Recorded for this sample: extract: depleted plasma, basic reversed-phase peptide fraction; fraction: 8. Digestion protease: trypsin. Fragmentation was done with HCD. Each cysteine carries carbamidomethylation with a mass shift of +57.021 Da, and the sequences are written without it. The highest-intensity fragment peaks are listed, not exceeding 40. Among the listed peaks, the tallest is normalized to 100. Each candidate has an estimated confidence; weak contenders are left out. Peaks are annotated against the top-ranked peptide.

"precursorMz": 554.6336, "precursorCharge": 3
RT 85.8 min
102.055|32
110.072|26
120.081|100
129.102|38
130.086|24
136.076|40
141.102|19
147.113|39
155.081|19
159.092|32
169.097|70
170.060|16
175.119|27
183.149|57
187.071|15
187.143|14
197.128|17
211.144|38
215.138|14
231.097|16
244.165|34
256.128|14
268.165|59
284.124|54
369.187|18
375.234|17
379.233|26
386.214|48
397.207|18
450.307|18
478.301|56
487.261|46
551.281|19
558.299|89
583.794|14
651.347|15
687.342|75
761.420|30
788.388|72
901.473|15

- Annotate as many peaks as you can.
  102.055: E immonium
141.102: PA-CO internal
155.081: PG internal
169.097: PA internal
175.119: y1
183.149: a2
187.071: GE internal
187.143: LT-CO internal
197.128: VP internal
211.144: b2
215.138: LT internal
231.097: TE internal
268.165: PAV internal
284.124: PGE internal
369.187: y3-NH3
379.233: b4
386.214: y3
397.207: PGEL internal
450.307: a5
478.301: b5
487.261: y4
551.281: PAVPGE internal
558.299: y5
583.794: y11-H2O^2
687.342: y6
761.420: b8
788.388: y7
901.473: y8

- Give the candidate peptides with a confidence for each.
  PLPAVPGELTEATPNR, probability 99%

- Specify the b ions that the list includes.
  b2, b4, b5 and b8.

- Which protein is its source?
  Alpha-N-acetylglucosaminidase (NAGLU, P54802), residues 113 to 128.

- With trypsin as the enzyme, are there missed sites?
  Zero.

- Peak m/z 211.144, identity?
  You are looking at b2 at m/z 211.144, which corresponds to the first 2 residues (PL), charge 1+.